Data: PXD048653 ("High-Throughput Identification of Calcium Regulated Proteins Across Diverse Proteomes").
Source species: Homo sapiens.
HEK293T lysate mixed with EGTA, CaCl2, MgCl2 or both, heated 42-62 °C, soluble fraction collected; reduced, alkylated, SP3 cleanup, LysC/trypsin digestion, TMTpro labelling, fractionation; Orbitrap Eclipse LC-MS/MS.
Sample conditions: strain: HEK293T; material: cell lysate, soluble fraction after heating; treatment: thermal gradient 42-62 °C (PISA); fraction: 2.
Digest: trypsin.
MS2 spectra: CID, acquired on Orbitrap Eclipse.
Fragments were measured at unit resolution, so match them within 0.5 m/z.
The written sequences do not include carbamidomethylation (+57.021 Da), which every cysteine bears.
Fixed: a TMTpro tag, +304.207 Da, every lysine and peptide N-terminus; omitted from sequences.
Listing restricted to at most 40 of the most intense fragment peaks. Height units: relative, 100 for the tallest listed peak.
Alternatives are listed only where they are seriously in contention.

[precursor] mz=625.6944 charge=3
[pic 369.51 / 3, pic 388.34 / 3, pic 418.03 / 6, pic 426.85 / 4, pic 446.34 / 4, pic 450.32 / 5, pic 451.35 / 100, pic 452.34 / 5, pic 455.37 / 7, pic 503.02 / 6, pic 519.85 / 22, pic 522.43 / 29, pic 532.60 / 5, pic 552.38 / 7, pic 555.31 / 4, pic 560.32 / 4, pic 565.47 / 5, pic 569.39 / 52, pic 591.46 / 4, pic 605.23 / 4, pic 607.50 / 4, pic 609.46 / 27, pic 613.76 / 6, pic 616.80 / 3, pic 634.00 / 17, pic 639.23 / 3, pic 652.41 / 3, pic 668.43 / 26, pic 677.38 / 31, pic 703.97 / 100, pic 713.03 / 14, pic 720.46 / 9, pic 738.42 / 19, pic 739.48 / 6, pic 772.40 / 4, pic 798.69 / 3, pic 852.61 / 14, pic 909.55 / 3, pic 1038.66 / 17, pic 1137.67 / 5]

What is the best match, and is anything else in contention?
{"LFSSIGEVESAK": "secure"}

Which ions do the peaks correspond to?
451.35 y1 +K
522.43 y2 +A
609.46 y3 +S
738.42 y4 +E
565.47 b2 +LF
652.41 b3 +S
852.61 b5 +SI
909.55 b6 +G
455.37 b6^2
1038.66 b7 +E
519.85 b7^2
1137.67 b8 +V
634.00 b9^2 +E
677.38 b10^2 +S
713.03 b11^2 +A
591.46 y3-18
446.34 b6-18^2
668.43 b10-18^2
703.97 b11-18^2
720.46 y4-18 or y11-18^2
452.34 y1 iso1

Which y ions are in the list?
y1, y2, y3 and y4.